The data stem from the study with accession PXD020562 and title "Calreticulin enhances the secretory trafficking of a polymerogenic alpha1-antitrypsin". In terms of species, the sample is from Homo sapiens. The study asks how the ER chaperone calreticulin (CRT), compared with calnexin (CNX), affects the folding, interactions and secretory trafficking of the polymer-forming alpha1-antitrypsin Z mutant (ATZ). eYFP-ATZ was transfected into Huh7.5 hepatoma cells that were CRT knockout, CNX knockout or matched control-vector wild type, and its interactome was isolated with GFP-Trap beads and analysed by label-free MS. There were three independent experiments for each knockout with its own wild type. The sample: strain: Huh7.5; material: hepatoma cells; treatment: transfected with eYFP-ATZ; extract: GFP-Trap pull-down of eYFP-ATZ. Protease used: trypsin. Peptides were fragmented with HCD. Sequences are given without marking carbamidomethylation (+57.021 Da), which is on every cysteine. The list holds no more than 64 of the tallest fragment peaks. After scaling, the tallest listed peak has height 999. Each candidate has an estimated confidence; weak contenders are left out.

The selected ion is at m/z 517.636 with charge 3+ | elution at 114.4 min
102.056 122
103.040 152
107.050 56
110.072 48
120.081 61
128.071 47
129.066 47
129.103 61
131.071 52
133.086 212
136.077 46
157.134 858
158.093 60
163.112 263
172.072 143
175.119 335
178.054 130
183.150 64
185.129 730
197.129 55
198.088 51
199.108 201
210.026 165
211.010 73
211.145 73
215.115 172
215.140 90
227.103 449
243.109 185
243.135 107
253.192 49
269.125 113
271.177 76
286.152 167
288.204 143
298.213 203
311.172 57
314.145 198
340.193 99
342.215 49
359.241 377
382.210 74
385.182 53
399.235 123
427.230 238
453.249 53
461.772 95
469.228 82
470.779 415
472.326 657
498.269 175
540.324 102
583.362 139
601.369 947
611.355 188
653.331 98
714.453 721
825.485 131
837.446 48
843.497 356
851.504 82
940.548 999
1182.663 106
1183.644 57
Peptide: ALIAGGGAPEIELALR
Posterior probability: 0.99
Lower-ranked matches: none close
Elemental formula: C69H119N19O21
Monoisotopic mass: 1549.8828 Da
Intensity explained: 71%
Cleavages seen: 10 of 15
Protein's organism: Homo sapiens
Stretches of unproven order: A1-L2, A4-A8
Labelled peaks:
  175.12 y1
  288.20 y2
  359.24 y3
  472.33 y4
  601.37 y5
  714.45 y6
  843.50 y7
  940.55 y8
  470.78 y8(2+)
  185.13 b2
  298.21 b3
  611.36 b8
  837.45 b10
  158.09 y1-17
  271.18 y2-17
  342.22 y3-17
  583.36 y5-18
  825.49 y7-18
  461.77 y8-18(2+)
  157.13 a2
  129.07 internal-AG
  172.07 internal-GGG
  199.11 internal-PE-28
  215.14 internal-EI-28
  227.10 internal-PE
  243.11 internal-AGGG
  243.14 internal-EI
  469.23 internal-PEIE
  102.06 imm E